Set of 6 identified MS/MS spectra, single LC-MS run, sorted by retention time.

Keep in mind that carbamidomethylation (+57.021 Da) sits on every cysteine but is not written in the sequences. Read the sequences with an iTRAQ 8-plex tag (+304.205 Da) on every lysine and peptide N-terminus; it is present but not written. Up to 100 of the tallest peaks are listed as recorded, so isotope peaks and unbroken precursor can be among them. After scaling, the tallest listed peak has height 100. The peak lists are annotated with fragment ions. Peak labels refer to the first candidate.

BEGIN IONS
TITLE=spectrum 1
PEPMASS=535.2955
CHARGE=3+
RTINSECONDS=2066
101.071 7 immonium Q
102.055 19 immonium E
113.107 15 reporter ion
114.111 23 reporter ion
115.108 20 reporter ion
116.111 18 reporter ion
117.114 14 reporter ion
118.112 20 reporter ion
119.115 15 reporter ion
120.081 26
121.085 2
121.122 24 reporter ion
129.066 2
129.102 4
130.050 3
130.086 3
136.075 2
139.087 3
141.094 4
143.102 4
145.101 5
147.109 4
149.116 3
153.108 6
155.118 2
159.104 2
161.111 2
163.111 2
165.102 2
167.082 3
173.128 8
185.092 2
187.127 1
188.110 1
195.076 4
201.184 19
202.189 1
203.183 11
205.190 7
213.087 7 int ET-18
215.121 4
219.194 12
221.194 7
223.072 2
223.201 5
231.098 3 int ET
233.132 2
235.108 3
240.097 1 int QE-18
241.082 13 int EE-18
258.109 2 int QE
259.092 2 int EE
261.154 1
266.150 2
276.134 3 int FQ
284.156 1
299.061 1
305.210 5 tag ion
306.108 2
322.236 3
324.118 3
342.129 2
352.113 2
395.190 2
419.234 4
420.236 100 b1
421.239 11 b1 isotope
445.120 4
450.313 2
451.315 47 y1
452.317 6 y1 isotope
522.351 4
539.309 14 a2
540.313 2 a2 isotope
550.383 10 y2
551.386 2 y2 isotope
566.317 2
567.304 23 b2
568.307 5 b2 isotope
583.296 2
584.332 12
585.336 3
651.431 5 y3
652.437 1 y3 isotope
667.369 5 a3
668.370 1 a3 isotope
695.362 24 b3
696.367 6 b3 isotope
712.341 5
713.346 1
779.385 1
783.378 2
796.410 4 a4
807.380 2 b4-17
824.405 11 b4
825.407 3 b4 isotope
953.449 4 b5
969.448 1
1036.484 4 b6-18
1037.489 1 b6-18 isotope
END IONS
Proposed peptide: DFQEETVK
P(correct): 99%
Next best: none
Mass error: -4.2 ppm
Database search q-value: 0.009

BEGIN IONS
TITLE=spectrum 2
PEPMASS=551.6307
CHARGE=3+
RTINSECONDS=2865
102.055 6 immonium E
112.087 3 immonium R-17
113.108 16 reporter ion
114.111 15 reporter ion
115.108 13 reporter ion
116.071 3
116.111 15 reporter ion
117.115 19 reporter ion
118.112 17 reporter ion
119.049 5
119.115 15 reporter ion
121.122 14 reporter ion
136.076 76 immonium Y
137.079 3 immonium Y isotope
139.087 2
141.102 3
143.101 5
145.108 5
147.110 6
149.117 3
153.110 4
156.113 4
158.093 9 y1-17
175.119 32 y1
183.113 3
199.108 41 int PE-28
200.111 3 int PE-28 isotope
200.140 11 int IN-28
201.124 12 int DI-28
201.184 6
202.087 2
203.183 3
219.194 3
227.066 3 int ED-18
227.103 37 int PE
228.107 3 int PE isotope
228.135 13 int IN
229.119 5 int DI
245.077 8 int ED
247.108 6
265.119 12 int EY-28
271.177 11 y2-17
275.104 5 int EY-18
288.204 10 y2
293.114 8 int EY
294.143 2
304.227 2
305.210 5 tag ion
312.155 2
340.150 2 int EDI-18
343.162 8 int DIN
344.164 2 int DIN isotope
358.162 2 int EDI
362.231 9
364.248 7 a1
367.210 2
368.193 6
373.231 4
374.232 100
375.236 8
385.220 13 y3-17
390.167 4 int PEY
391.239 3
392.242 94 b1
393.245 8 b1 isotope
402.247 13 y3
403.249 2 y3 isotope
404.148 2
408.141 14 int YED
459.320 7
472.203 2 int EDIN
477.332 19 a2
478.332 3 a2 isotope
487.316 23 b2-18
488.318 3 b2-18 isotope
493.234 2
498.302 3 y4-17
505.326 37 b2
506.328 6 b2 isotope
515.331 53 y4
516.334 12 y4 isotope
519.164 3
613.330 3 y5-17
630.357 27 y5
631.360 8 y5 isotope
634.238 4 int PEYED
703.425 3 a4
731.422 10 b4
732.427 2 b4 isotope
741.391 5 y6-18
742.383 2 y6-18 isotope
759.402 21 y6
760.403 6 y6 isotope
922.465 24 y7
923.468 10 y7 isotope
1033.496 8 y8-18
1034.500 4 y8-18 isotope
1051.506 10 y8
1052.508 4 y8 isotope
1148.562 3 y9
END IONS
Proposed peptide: SIPEYEDINLR
P(correct): 99%
Next best: none
Mass error: -1.3 ppm
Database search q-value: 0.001
From protein: Holocarboxylase synthetase (Hlcs, D4AA38)

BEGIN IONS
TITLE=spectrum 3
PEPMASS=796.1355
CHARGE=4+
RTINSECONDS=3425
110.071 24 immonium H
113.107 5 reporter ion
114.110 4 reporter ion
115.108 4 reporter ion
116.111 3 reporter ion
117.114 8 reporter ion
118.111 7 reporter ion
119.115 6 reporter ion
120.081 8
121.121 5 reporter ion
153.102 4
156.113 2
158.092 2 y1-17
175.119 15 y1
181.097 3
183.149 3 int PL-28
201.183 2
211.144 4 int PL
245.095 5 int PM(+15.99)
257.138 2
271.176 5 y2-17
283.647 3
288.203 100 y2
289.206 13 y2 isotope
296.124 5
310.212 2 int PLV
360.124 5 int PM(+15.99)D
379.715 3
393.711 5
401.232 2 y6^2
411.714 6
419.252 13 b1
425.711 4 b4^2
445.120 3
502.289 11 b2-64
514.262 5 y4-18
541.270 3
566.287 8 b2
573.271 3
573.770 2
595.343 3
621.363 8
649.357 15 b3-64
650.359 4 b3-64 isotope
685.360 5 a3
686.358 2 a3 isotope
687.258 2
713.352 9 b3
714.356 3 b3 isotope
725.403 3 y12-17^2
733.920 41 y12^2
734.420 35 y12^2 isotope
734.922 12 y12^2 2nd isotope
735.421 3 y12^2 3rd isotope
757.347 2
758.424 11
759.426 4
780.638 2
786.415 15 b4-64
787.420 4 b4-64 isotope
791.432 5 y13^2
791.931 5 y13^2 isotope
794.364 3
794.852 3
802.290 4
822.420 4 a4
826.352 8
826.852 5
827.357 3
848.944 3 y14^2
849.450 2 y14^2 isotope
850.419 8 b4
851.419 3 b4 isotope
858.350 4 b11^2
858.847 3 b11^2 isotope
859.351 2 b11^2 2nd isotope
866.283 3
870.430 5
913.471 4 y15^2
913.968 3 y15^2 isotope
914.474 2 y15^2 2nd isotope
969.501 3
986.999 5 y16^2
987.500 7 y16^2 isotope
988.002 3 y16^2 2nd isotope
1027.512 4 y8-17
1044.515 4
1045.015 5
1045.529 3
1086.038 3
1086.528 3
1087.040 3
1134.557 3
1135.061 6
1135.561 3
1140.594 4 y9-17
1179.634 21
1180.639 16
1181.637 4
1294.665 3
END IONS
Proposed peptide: NM(+15.99)FHPM(+15.99)DFEDDPLVLNEIREDLR
P(correct): 99%
Next best: none
Mass error: -1.1 ppm
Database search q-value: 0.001
From protein: 17S U2 SnRNP complex component HTATSF1 (Htatsf1, A6KSQ2)

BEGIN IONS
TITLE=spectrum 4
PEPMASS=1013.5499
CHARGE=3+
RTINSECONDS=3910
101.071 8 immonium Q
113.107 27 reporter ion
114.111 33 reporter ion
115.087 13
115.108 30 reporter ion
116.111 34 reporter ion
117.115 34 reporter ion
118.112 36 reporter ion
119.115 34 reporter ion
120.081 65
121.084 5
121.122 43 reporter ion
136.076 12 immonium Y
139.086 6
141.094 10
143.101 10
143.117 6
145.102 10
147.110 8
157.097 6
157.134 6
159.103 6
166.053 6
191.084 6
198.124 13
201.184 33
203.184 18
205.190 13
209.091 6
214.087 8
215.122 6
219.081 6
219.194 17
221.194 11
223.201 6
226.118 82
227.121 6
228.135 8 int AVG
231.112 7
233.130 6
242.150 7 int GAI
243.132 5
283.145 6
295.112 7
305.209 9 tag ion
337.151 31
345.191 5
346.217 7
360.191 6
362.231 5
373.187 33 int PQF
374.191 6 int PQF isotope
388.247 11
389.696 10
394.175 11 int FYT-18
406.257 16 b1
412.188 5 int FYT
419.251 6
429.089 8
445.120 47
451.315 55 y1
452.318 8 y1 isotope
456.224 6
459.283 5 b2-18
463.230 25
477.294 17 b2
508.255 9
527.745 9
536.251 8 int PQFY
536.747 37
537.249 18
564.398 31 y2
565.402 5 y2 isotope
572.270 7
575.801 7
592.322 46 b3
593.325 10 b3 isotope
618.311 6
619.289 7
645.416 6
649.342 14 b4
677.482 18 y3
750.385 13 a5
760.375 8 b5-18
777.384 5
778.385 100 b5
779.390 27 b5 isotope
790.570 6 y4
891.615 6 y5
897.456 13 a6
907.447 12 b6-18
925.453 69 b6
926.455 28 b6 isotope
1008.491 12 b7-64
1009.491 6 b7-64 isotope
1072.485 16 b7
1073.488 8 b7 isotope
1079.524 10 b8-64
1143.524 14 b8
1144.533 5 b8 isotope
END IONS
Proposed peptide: TADGEFM(+15.99)AVGAIEPQFYTLLLK
P(correct): 99%
Next best: none
Mass error: -0.6 ppm
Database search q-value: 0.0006
From protein: Alpha-methylacyl-CoA racemase (Amacr, P70473)

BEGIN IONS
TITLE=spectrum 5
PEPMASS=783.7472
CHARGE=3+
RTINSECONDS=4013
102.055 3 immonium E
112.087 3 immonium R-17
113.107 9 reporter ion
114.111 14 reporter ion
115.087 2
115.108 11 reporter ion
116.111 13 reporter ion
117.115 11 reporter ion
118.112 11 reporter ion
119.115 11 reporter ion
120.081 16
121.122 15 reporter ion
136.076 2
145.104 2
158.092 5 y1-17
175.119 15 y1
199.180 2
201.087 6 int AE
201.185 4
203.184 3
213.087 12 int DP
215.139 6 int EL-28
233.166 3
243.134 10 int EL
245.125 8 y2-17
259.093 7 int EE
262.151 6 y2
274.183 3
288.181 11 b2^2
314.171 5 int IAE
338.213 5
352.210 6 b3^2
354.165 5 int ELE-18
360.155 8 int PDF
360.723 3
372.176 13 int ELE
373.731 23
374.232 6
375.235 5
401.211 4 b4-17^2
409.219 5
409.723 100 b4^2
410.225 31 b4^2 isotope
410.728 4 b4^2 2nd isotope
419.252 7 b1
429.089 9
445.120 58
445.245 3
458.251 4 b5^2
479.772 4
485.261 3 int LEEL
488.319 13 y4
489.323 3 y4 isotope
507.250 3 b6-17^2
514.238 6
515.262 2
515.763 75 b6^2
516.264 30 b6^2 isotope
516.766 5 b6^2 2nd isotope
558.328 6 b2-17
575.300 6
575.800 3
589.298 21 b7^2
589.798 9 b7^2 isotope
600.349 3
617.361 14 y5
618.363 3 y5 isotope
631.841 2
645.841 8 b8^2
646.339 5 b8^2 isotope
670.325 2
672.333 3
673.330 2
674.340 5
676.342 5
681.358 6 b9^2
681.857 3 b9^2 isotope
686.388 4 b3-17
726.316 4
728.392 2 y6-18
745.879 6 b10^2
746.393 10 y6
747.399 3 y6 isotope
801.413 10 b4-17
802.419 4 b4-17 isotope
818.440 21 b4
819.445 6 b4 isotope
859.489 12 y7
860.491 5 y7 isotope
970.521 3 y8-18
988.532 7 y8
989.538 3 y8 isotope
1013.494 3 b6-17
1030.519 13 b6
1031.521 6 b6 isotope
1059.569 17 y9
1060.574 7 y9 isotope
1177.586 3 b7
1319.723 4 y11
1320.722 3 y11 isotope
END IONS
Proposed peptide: NRQDPDFIAELEELISR
P(correct): 99%
Next best: none
Mass error: -3.5 ppm
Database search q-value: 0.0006
From protein: Histone-lysine N-methyltransferase ASH1L (Ash1l, A0A8I6A1E5)

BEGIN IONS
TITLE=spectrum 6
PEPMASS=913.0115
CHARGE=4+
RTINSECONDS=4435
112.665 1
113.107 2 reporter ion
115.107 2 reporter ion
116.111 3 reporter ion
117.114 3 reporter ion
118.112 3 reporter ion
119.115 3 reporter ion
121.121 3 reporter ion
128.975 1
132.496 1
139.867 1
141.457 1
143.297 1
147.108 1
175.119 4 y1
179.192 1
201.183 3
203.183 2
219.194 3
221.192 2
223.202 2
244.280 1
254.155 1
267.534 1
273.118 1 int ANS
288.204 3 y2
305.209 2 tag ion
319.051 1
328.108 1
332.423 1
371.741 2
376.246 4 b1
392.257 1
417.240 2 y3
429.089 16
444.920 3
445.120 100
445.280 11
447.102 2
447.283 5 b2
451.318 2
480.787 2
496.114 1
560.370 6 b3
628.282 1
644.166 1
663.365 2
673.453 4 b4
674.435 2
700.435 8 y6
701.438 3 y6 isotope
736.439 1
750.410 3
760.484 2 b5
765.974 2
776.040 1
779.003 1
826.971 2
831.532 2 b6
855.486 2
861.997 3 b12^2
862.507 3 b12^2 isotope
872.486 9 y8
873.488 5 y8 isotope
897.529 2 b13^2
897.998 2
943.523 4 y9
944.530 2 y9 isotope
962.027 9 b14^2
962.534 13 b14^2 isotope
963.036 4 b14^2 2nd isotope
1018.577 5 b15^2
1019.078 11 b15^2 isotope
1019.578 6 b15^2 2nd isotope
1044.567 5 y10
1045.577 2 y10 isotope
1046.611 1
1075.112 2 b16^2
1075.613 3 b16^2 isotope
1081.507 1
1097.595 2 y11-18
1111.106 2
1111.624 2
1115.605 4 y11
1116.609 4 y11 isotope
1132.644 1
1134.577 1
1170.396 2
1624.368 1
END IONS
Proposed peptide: AAIISAEGDSKAAELIANSLATAGDGLIELR
P(correct): 99%
Next best: none
Mass error: -0.7 ppm
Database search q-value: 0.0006

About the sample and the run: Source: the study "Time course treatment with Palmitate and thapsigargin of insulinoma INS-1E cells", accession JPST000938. The sample was prepared from Rattus rattus. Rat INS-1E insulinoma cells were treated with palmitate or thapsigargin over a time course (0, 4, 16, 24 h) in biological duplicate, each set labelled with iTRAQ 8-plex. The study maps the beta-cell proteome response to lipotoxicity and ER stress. Recorded for this sample: material: INS-1E insulinoma cells; strain: INS-1E. Proteolytic enzyme: trypsin. Instrument and fragmentation method: LTQ Orbitrap Velos, HCD.